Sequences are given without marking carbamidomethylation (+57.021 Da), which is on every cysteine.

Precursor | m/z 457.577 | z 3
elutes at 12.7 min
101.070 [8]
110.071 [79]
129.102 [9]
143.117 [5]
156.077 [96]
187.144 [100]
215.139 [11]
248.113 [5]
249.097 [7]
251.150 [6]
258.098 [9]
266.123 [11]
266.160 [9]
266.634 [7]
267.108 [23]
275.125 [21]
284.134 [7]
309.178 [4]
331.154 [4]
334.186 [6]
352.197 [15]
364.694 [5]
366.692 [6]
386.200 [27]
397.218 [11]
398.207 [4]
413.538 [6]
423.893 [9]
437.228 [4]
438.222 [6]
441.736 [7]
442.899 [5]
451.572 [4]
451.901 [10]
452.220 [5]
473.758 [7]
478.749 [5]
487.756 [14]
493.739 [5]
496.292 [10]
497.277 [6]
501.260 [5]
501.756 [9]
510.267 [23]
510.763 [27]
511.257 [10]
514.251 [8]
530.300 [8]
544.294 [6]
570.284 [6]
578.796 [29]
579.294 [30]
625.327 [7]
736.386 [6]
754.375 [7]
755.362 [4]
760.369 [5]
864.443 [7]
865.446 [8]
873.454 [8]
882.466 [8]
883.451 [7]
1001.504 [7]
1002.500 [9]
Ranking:
- TLHHKEEVIQH: secure
Modifications: none
Monoisotopic mass: 1369.7102 Da
Residues the ladder does not order: none
Annotated peaks: 187.144 a(2), 156.077 y(1), 110.071 imm. H, 579.294 y(9)²⁺+i, 578.796 y(9)²⁺, 386.200 y(9)³⁺, 510.267 y(8)²⁺, 267.108 y(2)-NH3, 275.125 internal HH, 352.197 b(3), 487.756 b(8)²⁺, 397.218 y(3), 215.139 b(2), 266.123 y(2)-H2O, 451.901 precursor-NH3³⁺, 496.292 y(4), 266.160 internal HK, 1002.500 y(8)-NH3, 501.756 y(8)-NH3²⁺, 423.893 y(10)³⁺, 882.466 y(7), 101.070 imm. Q, 865.446 y(7)-NH3, 284.134 y(2), 754.375 y(6), 441.736 y(7)²⁺, 625.327 y(5), 438.222 b(7)²⁺, 544.294 b(9)²⁺, 251.150 internal LH, 570.284 y(9)-NH3²⁺, 334.186 b(3)-H2O, 501.260 y(8)-H2O²⁺, 364.694 b(6)-H2O²⁺, 478.749 b(8)-H2O²⁺, 451.572 precursor-H2O³⁺, 309.178 b(5)²⁺

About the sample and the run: Conditions of this sample: run type: standard. Spectra were acquired by HCD fragmentation. The peptides are synthetic standards.